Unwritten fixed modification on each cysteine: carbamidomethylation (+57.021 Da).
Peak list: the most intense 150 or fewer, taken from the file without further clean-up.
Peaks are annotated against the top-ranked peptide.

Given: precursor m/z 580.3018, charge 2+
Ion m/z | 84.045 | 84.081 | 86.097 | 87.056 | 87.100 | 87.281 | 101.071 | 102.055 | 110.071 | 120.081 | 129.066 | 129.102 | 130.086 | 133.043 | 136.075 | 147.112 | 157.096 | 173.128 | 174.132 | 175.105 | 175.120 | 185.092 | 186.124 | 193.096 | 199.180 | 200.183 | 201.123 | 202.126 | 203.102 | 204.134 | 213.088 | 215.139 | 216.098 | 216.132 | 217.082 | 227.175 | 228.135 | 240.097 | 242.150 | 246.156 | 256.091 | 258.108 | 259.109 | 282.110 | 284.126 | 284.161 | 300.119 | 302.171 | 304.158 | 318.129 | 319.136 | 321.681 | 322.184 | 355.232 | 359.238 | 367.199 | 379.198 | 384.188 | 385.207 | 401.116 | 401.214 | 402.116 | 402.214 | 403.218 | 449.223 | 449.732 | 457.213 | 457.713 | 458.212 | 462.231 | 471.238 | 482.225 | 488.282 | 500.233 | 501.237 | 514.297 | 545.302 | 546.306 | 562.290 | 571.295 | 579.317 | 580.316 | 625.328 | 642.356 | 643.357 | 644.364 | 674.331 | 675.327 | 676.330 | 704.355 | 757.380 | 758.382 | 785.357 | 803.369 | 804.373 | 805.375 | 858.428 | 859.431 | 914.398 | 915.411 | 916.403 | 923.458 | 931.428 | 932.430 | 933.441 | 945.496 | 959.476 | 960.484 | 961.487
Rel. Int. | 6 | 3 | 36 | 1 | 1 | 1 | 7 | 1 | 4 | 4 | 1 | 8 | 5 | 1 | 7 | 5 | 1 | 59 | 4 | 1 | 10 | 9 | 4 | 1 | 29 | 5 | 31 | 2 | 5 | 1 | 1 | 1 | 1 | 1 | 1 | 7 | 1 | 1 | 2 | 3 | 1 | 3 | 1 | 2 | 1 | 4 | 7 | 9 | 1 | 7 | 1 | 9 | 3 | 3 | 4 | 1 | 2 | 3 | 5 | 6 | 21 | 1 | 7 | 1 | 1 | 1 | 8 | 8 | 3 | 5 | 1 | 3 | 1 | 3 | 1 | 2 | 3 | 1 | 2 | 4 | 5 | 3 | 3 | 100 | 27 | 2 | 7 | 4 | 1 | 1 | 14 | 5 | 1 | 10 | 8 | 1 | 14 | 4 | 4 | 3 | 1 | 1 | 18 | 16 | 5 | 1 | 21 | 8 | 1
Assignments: 642.356 y_6, 173.128 a_2, 86.097 imm. L/I, 201.123 b_2, 643.357 y_6 iso1, 959.476 y_9, 757.380 y_7, 858.428 y_8, 175.120 y_1, 321.681 y_6^2, 185.092 internal-DP-CO, 302.171 b_3, 960.484 y_9 iso1, 300.119 internal-TTD-H2O, 318.129 internal-TTD, 84.045 imm. E-H2O, 385.207 b_4-H2O, 203.102 internal-TT, 758.382 y_7 iso1, 359.238 y_3, 284.161 b_3-H2O, 571.295 prec-H2O^2, 174.132 a_2 iso1, 859.431 y_8 iso1, 500.233 b_5-H2O, 625.328 y_6-NH3, 545.302 y_5, 246.156 y_2, 322.184 y_6^2 iso1, 644.364 y_6 iso2, 379.198 y_7^2, 202.126 b_2 iso1, 102.055 imm. E, 961.487 y_9 iso2, 215.139 internal-LT, 213.088 internal-DP, 87.100 imm. L/I iso1, 471.238 y_9-H2O^2, 217.082 internal-TD, 488.282 y_4, 546.306 y_5 iso1, 501.237 b_5-H2O iso1, 319.136 internal-TTD iso1
Peptide call: SLTTDPGEIAR [0.99]
Modified residues: none; Formula: C48H82N14O19; Theoretical neutral mass: 1158.5881 Da; Share of listed intensity explained: 61%; Cleavages seen: 9 of 10; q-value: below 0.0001; Taxon: Nasonia vitripennis; Measured neutral mass: 1158.589 Da; Residues the ladder does not order: S1-L2

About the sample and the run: The sample was prepared from Nasonia vitripennis. The proteins had been digested by trypsin. MS instrument: Q Exactive HF.